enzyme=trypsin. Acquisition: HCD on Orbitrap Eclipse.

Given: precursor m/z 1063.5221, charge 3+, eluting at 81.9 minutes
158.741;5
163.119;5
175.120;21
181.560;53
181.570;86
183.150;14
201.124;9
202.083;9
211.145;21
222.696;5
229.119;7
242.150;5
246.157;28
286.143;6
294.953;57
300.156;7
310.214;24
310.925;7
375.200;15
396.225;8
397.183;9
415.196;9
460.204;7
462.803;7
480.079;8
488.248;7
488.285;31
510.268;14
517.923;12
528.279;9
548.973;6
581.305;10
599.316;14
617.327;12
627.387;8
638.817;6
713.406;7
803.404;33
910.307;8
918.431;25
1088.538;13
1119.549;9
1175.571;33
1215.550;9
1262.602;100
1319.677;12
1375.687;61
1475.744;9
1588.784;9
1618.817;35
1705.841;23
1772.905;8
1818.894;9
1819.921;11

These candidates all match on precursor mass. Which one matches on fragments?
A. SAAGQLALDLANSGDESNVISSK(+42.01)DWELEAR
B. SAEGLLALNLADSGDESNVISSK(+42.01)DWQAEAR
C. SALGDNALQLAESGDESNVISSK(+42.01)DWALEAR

A, namely SAAGQLALDLANSGDESNVISSK(+42.01)DWELEAR.

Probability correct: 0.99
What each peak is: 175.120 (y1), 201.124 (int. IS), 202.083 (int. NS), 229.119 (int. LD), 242.150 (int. QL), 246.157 (y2), 286.143 (int. K(+42.01)D), 300.156 (int. ALD), 375.200 (y3), 397.183 (b5-H2O), 415.196 (b5), 460.204 (int. SSK(+42.01)D), 488.285 (y4), 510.268 (b6-H2O), 528.279 (b6), 581.305 (b7-H2O), 599.316 (b7), 617.327 (y5), 803.404 (y6), 918.431 (y7), 1088.538 (y8), 1175.571 (y9), 1262.602 (y10), 1375.687 (y11)